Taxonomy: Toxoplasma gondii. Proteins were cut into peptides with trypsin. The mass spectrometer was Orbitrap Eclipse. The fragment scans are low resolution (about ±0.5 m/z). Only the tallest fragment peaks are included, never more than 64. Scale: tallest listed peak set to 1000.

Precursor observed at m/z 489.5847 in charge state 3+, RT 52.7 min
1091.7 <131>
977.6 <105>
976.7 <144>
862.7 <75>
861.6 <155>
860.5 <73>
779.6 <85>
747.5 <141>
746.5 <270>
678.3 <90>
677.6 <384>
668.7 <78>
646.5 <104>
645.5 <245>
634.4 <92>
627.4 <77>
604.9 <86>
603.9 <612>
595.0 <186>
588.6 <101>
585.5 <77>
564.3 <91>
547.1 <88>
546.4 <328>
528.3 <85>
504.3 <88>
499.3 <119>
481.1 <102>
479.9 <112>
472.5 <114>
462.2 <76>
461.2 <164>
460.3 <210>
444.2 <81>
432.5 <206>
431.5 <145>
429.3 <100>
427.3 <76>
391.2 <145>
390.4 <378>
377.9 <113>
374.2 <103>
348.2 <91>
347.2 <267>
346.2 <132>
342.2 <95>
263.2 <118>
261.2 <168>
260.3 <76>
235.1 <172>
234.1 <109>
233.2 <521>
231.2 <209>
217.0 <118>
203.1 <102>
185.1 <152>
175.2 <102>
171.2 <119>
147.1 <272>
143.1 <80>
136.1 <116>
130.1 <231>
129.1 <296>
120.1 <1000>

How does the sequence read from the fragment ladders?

The 3+ precursor ion, m/z 489.5847, has neutral mass 1465.732 Da.

y series, C-terminal end first, starting from the mass of water plus a proton (19.018):
y1 147.1: +128.1 = K/Q
y2 260.3: +113.2 = L/I
y3 347.2: +86.9 = S
y4 460.3: +113.1 = L/I
y5 588.6: +128.3 = K/Q
y6 645.5: +56.9 = G
y7 746.5: +101.0 = T
y8 861.6: +115.1 = D
y9 976.7: +115.1 = D
y10 1091.7: +115.0 = D
Subtract the last y ion from the whole peptide (MH+): 375.0 = a stretch of undetermined residues

Result: (375.0 Da)DDDTG(K/Q)LSL(K/Q), incomplete where a mass is shown. Read L as L or I.

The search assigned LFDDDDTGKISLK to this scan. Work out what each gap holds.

The gap of 375.0 is LFD, calculated 375.179.
Total: 1465.730 Da calculated, 1465.732 Da from the precursor.

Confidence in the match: very strong
Fragment matches:
- y_1, 147.1
- y_2, 260.3
- y_3, 347.2
- y_4, 460.3
- y_5, 588.6
- y_6, 645.5
- y_7, 746.5
- y_8, 861.6
- y_8++, 431.5
- y_9, 976.7
- y_10, 1091.7
- y_10++, 546.4
- y_11++, 603.9
- y_12++, 677.6
- b_2, 261.2
- b_9++, 504.3
- y_1-H2O, 129.1
- y_6-H2O, 627.4
- y_9-H2O++, 479.9
- a_2, 233.2
- imm(F), 120.1
- y_6 isotope, 646.5
- y_7 isotope, 747.5
- y_8 isotope, 862.7
- y_9 isotope, 977.6